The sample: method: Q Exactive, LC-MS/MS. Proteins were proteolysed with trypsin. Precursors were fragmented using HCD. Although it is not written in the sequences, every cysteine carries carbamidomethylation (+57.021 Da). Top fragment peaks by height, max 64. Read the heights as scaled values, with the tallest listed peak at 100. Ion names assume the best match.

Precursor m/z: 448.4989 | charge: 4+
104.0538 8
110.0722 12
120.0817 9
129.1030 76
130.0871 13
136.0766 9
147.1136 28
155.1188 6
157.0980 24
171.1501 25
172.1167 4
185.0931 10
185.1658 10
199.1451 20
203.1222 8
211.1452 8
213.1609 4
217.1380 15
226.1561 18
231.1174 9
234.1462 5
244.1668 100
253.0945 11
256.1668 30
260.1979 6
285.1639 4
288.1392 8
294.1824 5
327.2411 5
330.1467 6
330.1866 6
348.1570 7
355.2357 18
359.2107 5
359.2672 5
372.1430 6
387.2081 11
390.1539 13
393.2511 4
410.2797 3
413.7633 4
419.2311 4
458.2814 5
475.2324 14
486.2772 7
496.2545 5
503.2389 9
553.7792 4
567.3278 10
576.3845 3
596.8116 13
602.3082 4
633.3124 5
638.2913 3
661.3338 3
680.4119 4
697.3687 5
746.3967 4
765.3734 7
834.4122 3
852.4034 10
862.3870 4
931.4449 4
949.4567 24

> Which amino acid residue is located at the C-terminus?
That is lysine (K).

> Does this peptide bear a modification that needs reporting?
Negative.

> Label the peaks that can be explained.
147.1136 y1 +K | 244.1668 y2 +P | 496.2545 y4 +HD | 633.3124 y5 +H | 746.3967 y6 +L | 596.8116 y10 2+ | 157.0980 b2 +GV | 256.1668 b3 +V | 355.2357 b4 +V | 486.2772 b5 +M | 130.0871 y1-NH3 | 226.1561 y2-H2O | 129.1030 a2 | 327.2411 a4 | 458.2814 a5 | 171.1501 int VV-CO | 185.0931 int PS | 185.1658 int VL-CO | 199.1451 int VV | 203.1222 int VM-CO | 211.1452 int IP | 213.1609 int VL | 231.1174 int VM | 253.0945 int HD | 330.1467 int PSY-H2O | 330.1866 int VVM | 348.1570 int PSY | 390.1539 int HHD | 503.2389 int LHHD | 697.3687 int PSYVLH | 104.0538 imm. M | 110.0722 imm. H | 136.0766 imm. Y

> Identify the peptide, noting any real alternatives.
GVVVMIPSYVLHHDPK, 0.99

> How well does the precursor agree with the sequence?
The calculated value is m/z 448.4960, and the resulting error is +6.5 ppm.